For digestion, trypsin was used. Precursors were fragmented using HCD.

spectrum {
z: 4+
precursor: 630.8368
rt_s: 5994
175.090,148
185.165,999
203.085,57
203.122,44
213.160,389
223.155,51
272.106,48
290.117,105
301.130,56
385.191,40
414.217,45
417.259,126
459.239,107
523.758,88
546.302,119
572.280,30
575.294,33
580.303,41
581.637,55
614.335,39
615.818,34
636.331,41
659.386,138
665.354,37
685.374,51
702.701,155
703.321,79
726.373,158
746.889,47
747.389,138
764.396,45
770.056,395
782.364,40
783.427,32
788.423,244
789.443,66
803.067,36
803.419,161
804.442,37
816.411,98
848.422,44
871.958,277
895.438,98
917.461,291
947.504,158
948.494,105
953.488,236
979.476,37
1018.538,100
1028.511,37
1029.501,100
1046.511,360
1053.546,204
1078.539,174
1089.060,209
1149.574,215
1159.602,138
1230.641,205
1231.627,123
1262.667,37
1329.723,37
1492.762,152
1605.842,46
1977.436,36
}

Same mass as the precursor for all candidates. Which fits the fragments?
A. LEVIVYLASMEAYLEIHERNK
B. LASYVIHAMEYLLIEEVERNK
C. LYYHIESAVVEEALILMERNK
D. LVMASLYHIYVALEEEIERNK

Answer: D

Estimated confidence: near certain, 99%
Labelled peaks:
175.09	int(MA-CO)
185.17	a2
203.09	int(MA)
213.16	b2
272.11	int(MAS-H2O)
290.12	int(MAS)
301.13	int(YH)
417.26	y3
459.24	y7^2+
523.76	y8^2+
546.30	y4
580.30	y9^2+
581.64	y14^3+
615.82	y10^2+
659.39	y5
665.35	y11^2+
702.70	y17^3+
726.37	y18^3+
746.89	y12^2+
770.06	y19^3+
788.42	y6
803.07	y20^3+
803.42	y13^2+
871.96	y14^2+
917.46	y7
953.49	y15^2+
1028.51	y8-H2O
1029.50	y8-NH3
1046.51	y8
1053.55	y17^2+
1089.06	y18^2+
1159.60	y9
1230.64	y10
1329.72	y11
1492.76	y12
1605.84	y13